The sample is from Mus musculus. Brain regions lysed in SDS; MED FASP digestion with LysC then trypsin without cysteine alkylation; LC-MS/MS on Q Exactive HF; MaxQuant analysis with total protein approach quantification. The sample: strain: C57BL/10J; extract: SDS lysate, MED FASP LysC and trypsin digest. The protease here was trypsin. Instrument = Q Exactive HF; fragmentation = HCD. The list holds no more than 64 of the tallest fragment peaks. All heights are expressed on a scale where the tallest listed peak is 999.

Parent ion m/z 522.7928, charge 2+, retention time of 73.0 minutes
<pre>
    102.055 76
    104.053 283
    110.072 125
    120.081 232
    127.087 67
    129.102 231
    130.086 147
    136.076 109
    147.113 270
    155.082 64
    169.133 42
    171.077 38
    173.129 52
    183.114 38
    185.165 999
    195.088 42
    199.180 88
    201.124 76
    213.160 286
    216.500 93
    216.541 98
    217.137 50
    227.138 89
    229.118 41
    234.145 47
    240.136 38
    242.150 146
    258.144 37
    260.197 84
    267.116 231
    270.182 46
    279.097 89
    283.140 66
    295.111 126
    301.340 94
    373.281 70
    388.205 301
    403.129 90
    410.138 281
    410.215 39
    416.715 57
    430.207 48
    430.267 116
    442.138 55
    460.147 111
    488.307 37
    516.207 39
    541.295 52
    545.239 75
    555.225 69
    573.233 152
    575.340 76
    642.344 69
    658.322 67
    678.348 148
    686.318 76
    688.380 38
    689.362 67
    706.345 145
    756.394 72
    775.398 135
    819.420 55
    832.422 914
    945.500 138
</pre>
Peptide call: VLGPCSDILK (confidence 99%)
Theoretical neutral mass: 1043.5685 Da
Precursor mass error: +2.4 ppm
Cleavages seen: 9 of 9
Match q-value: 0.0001
Protein: cAMP-dependent protein kinase type I-alpha regulatory subunit (Prkar1a, Q9DBC7)
Matched peaks: 185.165 = a2, 832.422 = y8, 388.205 = y7^2+, 213.160 = b2, 147.113 = y1, 129.102 = y1-18, 678.348 = y6, 130.086 = y1-17, 945.500 = y9, 775.398 = y7, 403.129 = internal PCSD, 260.197 = y2, 201.124 = internal DI-28, 575.340 = y5, 373.281 = y3, 127.087 = internal GP-28, 155.082 = internal GP, 416.715 = y8^2+, 270.182 = b3, 229.118 = internal DI, 488.307 = y4